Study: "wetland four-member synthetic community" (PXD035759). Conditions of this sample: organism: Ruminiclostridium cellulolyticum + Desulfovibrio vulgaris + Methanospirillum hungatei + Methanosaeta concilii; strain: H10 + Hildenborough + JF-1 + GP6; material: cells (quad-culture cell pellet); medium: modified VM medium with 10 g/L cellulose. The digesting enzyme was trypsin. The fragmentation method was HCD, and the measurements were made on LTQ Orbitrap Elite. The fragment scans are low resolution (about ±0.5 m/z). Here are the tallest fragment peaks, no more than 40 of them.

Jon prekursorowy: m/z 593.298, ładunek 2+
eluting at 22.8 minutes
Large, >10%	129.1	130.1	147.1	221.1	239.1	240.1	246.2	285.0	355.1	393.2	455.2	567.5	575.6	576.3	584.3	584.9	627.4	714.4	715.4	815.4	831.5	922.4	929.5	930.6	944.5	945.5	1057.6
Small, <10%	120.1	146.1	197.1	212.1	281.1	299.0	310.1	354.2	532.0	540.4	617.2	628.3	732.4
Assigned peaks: 147.1 y1, 246.2 y2, 393.2 y3, 540.4 y4, 627.4 y5, 714.4 y6, 815.4 y7, 929.5 y8, 1057.6 y9, 129.1 y1-H2O, 239.1 b2-H2O, 240.1 b2-NH3, 354.2 b3-NH3, 455.2 b4-NH3, 922.4 b8-H2O, 584.3 precursor-H2O 2+, 120.1 imm F, 715.4 y6 isotope, 930.6 y8 isotope
Putative peptide: QQNTSSFFVK 99%
Calculated monoisotopic mass: 1184.5826 Da
Explained intensity: 50%
Bond coverage: 9 of 9
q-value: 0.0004
Observed mass: 1184.581 Da
Order not shown by the fragments: none